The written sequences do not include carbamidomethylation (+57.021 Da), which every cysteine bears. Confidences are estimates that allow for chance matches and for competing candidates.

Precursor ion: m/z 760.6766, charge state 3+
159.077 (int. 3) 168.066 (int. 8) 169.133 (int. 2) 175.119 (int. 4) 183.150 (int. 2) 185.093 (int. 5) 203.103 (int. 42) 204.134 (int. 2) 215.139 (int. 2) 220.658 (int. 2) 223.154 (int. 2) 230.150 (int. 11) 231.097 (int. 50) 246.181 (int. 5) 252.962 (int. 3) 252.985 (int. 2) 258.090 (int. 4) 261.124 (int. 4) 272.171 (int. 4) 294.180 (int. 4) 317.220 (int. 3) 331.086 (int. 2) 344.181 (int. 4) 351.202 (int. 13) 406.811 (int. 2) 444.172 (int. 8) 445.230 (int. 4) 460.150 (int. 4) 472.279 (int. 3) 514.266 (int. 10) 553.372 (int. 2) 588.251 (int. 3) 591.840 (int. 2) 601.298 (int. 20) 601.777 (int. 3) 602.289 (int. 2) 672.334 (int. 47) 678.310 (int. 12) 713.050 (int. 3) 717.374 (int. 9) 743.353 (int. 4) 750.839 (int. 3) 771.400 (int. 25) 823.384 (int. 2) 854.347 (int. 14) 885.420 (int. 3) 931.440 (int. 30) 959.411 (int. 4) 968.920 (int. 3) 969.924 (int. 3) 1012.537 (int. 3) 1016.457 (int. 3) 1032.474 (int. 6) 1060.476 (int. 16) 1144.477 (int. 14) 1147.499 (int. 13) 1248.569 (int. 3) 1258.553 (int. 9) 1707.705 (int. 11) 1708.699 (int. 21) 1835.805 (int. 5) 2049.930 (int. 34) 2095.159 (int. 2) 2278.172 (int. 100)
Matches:
1. TELTKPCSDTSECVASYGFK, probability 99%
Formula: C96H150N24O36S2; Calculated mass: 2279.0086 Da; Protein match: Integrin beta (NEMVEDRAFT_v1g91193, A7RRW0); Species: Nematostella vectensis
Marked peaks: 159.077: internal AS | 203.103: a2 | 215.139: internal LT | 230.150: internal TK | 231.097: b2 | 258.090: internal PC | 294.180: y2 | 344.181: b3 | 351.202: y3 | 445.230: b4 | 460.150: internal PCSD | 472.279: internal ELTK | 514.266: y4 | 601.298: y5 | 601.777: b11-H2O 2+ | 672.334: y6 | 771.400: y7 | 854.347: y15 2+ | 931.440: y8 | 968.920: y17 2+ | 1016.457: y18-H2O 2+ | 1032.474: b9 | 1060.476: y9 | 1147.499: y10 | 1248.569: y11 | 1707.705: y15 | 1708.699: y15 13C | 1835.805: y16 | 2049.930: y18

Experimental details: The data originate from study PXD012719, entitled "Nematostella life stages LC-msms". Organism of origin: Nematostella vectensis. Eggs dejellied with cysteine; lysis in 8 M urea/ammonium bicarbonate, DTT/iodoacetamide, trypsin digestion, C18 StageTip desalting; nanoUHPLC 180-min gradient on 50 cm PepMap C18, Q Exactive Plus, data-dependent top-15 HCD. For digestion, trypsin was used. Where isotope peaks gave a fragment's charge, it was converted to its singly charged m/z.